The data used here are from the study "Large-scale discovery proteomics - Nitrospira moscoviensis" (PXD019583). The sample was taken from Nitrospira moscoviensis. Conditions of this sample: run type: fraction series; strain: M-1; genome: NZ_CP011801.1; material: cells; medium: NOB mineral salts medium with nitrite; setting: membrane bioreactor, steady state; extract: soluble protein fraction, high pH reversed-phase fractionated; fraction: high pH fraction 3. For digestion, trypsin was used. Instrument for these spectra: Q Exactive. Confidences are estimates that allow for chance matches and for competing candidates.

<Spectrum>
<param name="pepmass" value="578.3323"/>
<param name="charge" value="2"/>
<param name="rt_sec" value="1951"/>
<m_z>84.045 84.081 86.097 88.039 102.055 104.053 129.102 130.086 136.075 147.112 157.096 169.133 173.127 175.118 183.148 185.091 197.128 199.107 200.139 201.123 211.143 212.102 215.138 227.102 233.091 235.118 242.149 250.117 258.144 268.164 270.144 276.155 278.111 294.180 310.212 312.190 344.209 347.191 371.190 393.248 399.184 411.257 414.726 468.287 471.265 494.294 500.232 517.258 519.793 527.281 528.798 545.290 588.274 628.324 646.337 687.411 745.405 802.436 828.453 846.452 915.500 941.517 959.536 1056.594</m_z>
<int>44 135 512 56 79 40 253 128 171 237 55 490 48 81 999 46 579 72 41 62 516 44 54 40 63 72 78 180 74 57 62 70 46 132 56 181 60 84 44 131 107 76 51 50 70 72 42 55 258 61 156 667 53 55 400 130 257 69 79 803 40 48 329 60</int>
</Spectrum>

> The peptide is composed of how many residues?
11 residues in total.

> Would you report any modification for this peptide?
None to report.

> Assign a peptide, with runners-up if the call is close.
1. VPLTVTPTAEK [0.99]

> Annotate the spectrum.
147.11: y1 +K, 276.16: y2 +E, 347.19: y3 +A, 545.29: y5 +PT, 646.34: y6 +T, 745.41: y7 +V, 846.45: y8 +T, 959.54: y9 +L, 1056.59: y10 +P, 528.80: y10(2+), 197.13: b2 +VP, 310.21: b3 +L, 411.26: b4 +T, 129.10: y1-H2O, 130.09: y1-NH3, 258.14: y2-H2O, 527.28: y5-H2O, 628.32: y6-H2O, 414.73: y8-H2O(2+), 941.52: y9-H2O, 471.27: y9-H2O(2+), 519.79: y10-H2O(2+), 393.25: b4-H2O, 169.13: a2, 173.13: internal TV-CO, 183.15: internal PL-CO, 199.11: internal TP, 201.12: internal TV, 211.14: internal PL, 215.14: internal LT, 270.14: internal PTA, 294.18: internal PLT-H2O, 312.19: internal PLT, 371.19: internal TPTA, 399.18: internal PTAE, 84.05: Imm-E-H2O, 84.08: Imm-K-NH3, 86.10: Imm-L/I, 102.06: Imm-E